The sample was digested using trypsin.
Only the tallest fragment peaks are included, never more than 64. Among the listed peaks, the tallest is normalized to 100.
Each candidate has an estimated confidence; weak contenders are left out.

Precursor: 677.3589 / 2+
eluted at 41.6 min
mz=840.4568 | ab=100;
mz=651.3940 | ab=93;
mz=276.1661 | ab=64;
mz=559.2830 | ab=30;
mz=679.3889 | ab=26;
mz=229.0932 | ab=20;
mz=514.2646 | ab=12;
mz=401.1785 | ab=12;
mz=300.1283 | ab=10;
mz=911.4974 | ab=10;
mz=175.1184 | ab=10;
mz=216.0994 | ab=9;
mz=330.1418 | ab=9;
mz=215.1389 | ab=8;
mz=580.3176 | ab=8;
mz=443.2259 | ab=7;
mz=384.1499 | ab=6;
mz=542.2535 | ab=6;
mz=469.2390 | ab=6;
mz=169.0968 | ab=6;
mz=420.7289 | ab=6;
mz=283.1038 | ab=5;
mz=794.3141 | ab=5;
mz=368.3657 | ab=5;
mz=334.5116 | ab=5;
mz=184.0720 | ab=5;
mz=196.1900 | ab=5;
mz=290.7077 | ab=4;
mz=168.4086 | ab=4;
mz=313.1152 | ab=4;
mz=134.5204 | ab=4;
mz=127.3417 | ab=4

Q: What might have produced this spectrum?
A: ITNNAPALPADTR (confident, 99%)

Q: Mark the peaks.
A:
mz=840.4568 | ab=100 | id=y8;
mz=651.3940 | ab=93 | id=unknown;
mz=276.1661 | ab=64 | id=y2;
mz=559.2830 | ab=30 | id=y5;
mz=679.3889 | ab=26 | id=unknown;
mz=229.0932 | ab=20 | id=NN internal;
mz=514.2646 | ab=12 | id=b5;
mz=401.1785 | ab=12 | id=TNNA internal;
mz=300.1283 | ab=10 | id=NNA internal;
mz=911.4974 | ab=10 | id=y9;
mz=175.1184 | ab=10 | id=y1;
mz=216.0994 | ab=9 | id=TN internal;
mz=330.1418 | ab=9 | id=TNN internal;
mz=215.1389 | ab=8 | id=b2;
mz=580.3176 | ab=8 | id=unknown;
mz=443.2259 | ab=7 | id=b4;
mz=384.1499 | ab=6 | id=unknown;
mz=542.2535 | ab=6 | id=y5-17;
mz=469.2390 | ab=6 | id=unknown;
mz=169.0968 | ab=6 | id=AP internal;
mz=420.7289 | ab=6 | id=y8^2;
mz=283.1038 | ab=5 | id=unknown;
mz=794.3141 | ab=5 | id=unknown;
mz=368.3657 | ab=5 | id=unknown;
mz=334.5116 | ab=5 | id=unknown;
mz=184.0720 | ab=5 | id=unknown;
mz=196.1900 | ab=5 | id=unknown;
mz=290.7077 | ab=4 | id=unknown;
mz=168.4086 | ab=4 | id=unknown;
mz=313.1152 | ab=4 | id=unknown;
mz=134.5204 | ab=4 | id=unknown;
mz=127.3417 | ab=4 | id=unknown

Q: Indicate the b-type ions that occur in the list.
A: b2, b4 and b5.

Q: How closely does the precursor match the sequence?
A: The calculated m/z comes out at 677.3597, for an error of -1.2 ppm.

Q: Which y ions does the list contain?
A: y1, y2, y5, y8 and y9.